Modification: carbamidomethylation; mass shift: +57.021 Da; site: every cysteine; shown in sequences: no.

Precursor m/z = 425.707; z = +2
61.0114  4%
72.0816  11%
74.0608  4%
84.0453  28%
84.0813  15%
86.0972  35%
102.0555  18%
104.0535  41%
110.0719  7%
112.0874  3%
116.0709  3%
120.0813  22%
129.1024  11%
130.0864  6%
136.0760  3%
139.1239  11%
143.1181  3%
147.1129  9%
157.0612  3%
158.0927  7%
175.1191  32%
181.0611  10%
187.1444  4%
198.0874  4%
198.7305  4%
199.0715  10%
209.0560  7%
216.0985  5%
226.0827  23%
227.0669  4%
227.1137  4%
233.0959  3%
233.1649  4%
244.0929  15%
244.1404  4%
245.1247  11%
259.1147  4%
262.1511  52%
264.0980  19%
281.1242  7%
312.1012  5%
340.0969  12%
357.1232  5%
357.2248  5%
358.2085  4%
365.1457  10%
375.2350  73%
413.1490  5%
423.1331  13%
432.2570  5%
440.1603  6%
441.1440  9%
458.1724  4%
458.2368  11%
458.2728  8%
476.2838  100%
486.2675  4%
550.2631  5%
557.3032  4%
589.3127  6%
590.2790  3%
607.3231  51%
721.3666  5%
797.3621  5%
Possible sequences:
1) ENMTLSR | 99%
Protein match: Elongation factor Ts (tsf, A0A0B7GS02); Residues: 124-130; Measured neutral mass: 849.399 Da; Stretches of unproven order: none
Ions assigned:
- 74.0608: immonium T
- 84.0453: immonium E-H2O
- 86.0972: immonium L/I
- 102.0555: a_1
- 104.0535: immonium M
- 112.0874: immonium R-NH3
- 158.0927: y_1-NH3
- 175.1191: y_1
- 216.0985: a_2
- 226.0827: b_2-H2O
- 227.0669: b_2-NH3
- 233.0959: internal MT
- 244.0929: b_2
- 244.1404: y_2-H2O
- 245.1247: y_2-NH3
- 262.1511: y_2
- 357.1232: b_3-H2O
- 357.2248: y_3-H2O
- 358.2085: y_3-NH3
- 375.2350: y_3
- 458.1724: b_4-H2O
- 458.2728: y_4-H2O
- 476.2838: y_4
- 589.3127: y_5-H2O
- 607.3231: y_5
- 721.3666: y_6

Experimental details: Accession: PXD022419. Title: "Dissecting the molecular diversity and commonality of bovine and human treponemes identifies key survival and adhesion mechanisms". The peptides result from digestion with trypsin. Acquisition instrument: Q Exactive.